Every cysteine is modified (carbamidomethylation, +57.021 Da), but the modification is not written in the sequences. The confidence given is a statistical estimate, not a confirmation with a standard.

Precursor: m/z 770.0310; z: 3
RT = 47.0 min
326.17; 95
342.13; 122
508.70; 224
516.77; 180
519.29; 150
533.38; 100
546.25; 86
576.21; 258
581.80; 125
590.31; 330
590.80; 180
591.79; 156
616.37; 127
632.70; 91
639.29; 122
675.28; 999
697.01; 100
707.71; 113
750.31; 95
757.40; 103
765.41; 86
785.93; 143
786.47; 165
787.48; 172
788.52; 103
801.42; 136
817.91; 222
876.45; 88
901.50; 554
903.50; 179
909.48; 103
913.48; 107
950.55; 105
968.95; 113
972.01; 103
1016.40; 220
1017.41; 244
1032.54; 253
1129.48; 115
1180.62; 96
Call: M(+15.99)AMPEVPEDIFMDGLNELLK
How sure: 50%
Could also be: MAM(+15.99)PEVPEDIFMDGLNELLK, probability 40%
The doubt is over which residue is modified.
Precursor neutral mass: 2307.071 Da
Assigned peaks for the first candidate: y5 616.37 | y7 786.47 | y8 901.50 | y9 1032.54 | y9++ 516.77 | y10++ 590.31 | b5 576.21 | b6 675.28 | b9 1016.40 | b10 1129.48 | y10-NH3++ 581.80 | PED internal 342.13 | b9 iso1 1017.41

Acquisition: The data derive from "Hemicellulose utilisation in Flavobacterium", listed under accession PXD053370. Source species: Flavobacterium sp. F52. Sample details: strain: DSM2064 (UW101); material: whole cells; medium: minimal A medium with glucose. The protein sample was treated with trypsin for digestion. MS used: Orbitrap Fusion.